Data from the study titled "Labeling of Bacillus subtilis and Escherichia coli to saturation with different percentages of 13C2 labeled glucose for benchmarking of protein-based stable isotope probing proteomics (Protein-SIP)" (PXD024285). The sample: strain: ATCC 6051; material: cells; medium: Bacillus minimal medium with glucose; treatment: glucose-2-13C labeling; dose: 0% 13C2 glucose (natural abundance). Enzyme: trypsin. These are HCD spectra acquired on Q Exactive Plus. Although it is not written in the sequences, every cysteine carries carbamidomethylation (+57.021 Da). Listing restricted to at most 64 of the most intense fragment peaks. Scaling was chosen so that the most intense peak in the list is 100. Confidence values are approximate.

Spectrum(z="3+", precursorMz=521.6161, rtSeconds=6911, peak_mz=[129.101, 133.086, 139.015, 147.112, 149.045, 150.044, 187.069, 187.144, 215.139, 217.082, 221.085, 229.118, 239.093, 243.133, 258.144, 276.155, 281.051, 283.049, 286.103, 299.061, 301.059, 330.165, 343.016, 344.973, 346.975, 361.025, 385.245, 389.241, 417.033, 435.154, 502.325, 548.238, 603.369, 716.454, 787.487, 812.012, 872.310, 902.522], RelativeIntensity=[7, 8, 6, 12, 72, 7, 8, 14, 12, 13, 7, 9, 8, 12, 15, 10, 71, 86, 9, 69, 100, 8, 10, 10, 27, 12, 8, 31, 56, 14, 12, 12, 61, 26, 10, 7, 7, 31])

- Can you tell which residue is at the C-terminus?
  Lysine, i.e. K.

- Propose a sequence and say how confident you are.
  MSSELLDALTILEK
Certainty: 99%
Runners-up: n/a

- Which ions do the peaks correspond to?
  - 129.101: y1-H2O
- 147.112: y1
- 258.144: y2-H2O
- 276.155: y2
- 330.165: int SEL
- 385.245: y7-H2O^2
- 389.241: y3
- 435.154: b4
- 502.325: y4
- 548.238: b5
- 603.369: y5
- 716.454: y6
- 787.487: y7
- 902.522: y8

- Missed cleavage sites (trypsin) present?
  Missed sites: 0.